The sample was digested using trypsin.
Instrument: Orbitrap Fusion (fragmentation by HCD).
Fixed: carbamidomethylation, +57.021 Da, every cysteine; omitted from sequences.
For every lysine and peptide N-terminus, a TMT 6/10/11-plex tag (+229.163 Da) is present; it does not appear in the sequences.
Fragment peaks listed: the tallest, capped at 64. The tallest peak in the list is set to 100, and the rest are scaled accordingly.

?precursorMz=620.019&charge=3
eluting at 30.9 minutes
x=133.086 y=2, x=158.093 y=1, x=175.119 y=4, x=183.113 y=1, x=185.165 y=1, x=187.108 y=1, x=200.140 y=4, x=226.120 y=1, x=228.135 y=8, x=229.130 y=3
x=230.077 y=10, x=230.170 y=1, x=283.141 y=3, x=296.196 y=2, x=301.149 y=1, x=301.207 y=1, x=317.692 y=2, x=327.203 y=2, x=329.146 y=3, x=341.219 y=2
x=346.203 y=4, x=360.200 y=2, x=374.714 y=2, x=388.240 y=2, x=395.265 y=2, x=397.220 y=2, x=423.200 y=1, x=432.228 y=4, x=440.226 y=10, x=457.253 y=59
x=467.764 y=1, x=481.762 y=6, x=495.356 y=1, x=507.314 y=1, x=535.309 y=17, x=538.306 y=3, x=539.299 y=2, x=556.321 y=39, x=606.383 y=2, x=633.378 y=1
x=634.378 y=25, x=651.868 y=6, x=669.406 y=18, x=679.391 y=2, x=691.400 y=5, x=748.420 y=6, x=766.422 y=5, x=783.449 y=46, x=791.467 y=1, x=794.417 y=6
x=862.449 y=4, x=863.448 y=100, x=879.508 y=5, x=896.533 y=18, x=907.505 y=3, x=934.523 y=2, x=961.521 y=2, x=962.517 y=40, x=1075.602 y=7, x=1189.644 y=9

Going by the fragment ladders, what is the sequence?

Charge 3+ and m/z 620.019 put the neutral mass of the precursor at 1857.035 Da.

Series: y; read from: C-terminus; start: water plus a proton (19.018):
y1 175.119: +156.101 = R
y3 360.200: +185.081 = a gap that could be A + N, or G + Q
y4 457.253: +97.053 = P
y5 556.321: +99.068 = V
y6 669.406: +113.085 = L/I
y7 783.449: +114.043 = N
y8 896.533: +113.084 = L/I
Spacing between the final y ion and MH+: 961.51 = a stretch of undetermined residues

Reading the b ions from the N-terminus, with a proton (1.007) as the start:
b1 301.207: +300.200 = A with the terminal +229.16
b2 388.240: +87.033 = S
b3 535.309: +147.069 = F
b4 634.378: +99.069 = V
b5 691.400: +57.022 = G
b6 748.420: +57.020 = G
b7 863.448: +115.028 = D
b8 962.517: +99.069 = V
b9 1075.602: +113.085 = L/I
b10 1189.644: +114.042 = N

Result: ASFVGGDVLNLVP[185.081]R, incomplete where a mass is shown. Leu and Ile weigh the same, so both are written L.

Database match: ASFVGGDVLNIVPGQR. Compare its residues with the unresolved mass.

185.081 Da is GQ, whose residues add up to 185.080.
Calculated mass 1857.031 Da; observed 1857.035 Da.

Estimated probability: 0.99
Peak identities: 158.09 (y1-NH3) | 175.12 (y1) | 200.14 (int LN-CO) | 228.14 (int LN) | 229.13 (y4++) | 230.08 (int GGD) | 230.17 (cleaved tag) | 283.14 (int PGQ) | 301.21 (b1) | 327.20 (int VLN) | 329.15 (int VGGD) | 341.22 (int LNI) | 360.20 (y3) | 388.24 (b2) | 440.23 (y4-NH3) | 457.25 (y4) | 507.31 (a3) | 535.31 (b3) | 539.30 (y5-NH3) | 556.32 (y5) | 606.38 (a4) | 634.38 (b4) | 669.41 (y6) | 691.40 (b5) | 748.42 (b6) | 766.42 (y7-NH3) | 783.45 (y7) | 863.45 (b7) | 879.51 (y8-NH3) | 896.53 (y8) | 934.52 (a8) | 962.52 (b8) | 1075.60 (b9) | 1189.64 (b10)